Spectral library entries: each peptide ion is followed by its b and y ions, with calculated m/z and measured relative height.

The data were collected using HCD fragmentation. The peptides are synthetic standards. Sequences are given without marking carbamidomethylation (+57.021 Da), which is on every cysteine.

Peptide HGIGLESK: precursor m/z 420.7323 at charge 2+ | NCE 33
147.113|1.000 (y1+)
195.088|0.084 (b2+)
234.145|0.524 (y2+)
308.172|0.064 (b3+)
352.203|0.069 (y7++)
365.193|0.350 (b4+)
478.277|0.215 (b5+)

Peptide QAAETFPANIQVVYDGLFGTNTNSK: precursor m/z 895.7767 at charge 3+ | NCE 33
136.074|0.406 (immonium Y)
147.113|0.141 (y1+)
200.103|0.194 (b2+)
225.121|0.030 (y4++)
234.145|0.172 (y2+)
271.140|0.169 (b3+)
348.188|0.204 (y3+)
400.183|0.131 (b4+)
449.235|0.218 (y4+)
563.278|0.351 (y5+)
648.299|0.441 (b6+)
664.326|0.202 (y6+)
721.348|1.000 (y7+)
816.389|0.150 (b8+)
868.416|0.765 (y8+)
930.432|0.447 (b9+)
981.500|0.140 (y9+)
1038.521|0.496 (y10+)
1043.516|0.158 (b10+)
1153.548|0.427 (y11+)
1171.574|0.108 (b11+)
1270.643|0.046 (b12+)
1316.612|0.454 (y12+)
1415.680|0.270 (y13+)
1514.749|0.106 (y14+)

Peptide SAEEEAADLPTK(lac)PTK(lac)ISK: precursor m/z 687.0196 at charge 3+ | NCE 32
147.113|0.213 (y1+)
159.076|0.342 (b2+)
234.145|0.148 (y2+)
288.119|0.086 (b3+)
347.229|0.035 (y3+)
373.226|0.164 (y6++)
417.162|0.039 (b4+)
473.284|0.053 (y7++)
523.808|0.007 (y8++)
546.204|0.076 (b5+)
547.345|0.020 (y4+)
572.335|0.658 (y9++)
617.241|0.053 (b6+)
628.877|0.094 (y10++)
648.393|0.037 (y5+)
657.807|0.039 (b12++)
745.445|1.000 (y6+)
803.305|0.172 (b8+)
886.470|0.041 (y15++)
916.389|0.161 (b9+)
945.562|0.051 (y7+)
986.510|0.013 (y17++)
1013.442|0.004 (b10+)
1046.609|0.069 (y8+)
1114.490|0.017 (b11+)
1143.662|0.276 (y9+)
1256.746|0.015 (y10+)

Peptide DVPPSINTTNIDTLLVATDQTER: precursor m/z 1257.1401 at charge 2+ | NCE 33
175.119|0.086 (y1+)
215.103|0.027 (b2+)
304.162|0.012 (y2+)
312.155|0.032 (b3+)
405.209|0.017 (y3+)
409.208|0.011 (b4+)
533.268|0.206 (y4+)
609.324|0.030 (b6+)
648.295|0.039 (y5+)
749.342|0.101 (y6+)
820.380|0.268 (y7+)
919.448|0.142 (y8+)
925.463|0.012 (b9+)
1032.532|0.157 (y9+)
1101.566|0.036 (y20++)
1145.616|0.072 (y10+)
1150.092|1.000 (y21++)
1152.589|0.024 (b11+)
1246.664|0.147 (y11+)
1361.691|0.198 (y12+)
1474.775|0.086 (y13+)
1588.818|0.064 (y14+)
1689.865|0.084 (y15+)
1790.913|0.043 (y16+)
1904.956|0.086 (y17+)

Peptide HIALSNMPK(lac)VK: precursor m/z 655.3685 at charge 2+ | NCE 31
147.113|0.492 (y1+)
246.181|0.102 (y2+)
251.150|1.000 (b2+)
322.187|0.205 (b3+)
432.723|0.057 (b8++)
435.271|0.041 (b4+)
438.236|0.031 (y7++)
446.297|0.007 (y3+)
494.778|0.019 (y8++)
532.781|0.158 (b9++)
543.350|0.490 (y4+)
636.346|0.079 (b6+)
674.391|0.023 (y5+)
767.387|0.107 (b7+)
788.433|0.093 (y6+)
864.440|0.041 (b8+)
988.550|0.204 (y8+)
1059.587|0.706 (y9+)
1064.556|0.182 (b9+)
1163.624|0.014 (b10+)
1172.671|0.116 (y10+)

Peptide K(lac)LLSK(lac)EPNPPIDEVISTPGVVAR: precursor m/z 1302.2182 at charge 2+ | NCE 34
175.119|0.246 (y1+)
246.156|0.088 (y2+)
314.207|0.553 (b2+)
345.224|0.087 (y3+)
427.292|0.561 (b3+)
514.324|0.152 (b4+)
598.367|0.717 (y6+)
699.415|0.148 (y7+)
714.440|0.103 (b5+)
775.433|0.591 (y15++)
786.447|0.497 (y8+)
843.482|0.171 (b6+)
899.531|0.224 (y9+)
998.599|0.190 (y10+)
1127.642|0.383 (y11+)
1242.669|0.143 (y12+)
1452.806|0.168 (y14+)
1549.858|0.991 (y15+)
1663.901|0.100 (y16+)
1760.954|1.000 (y17+)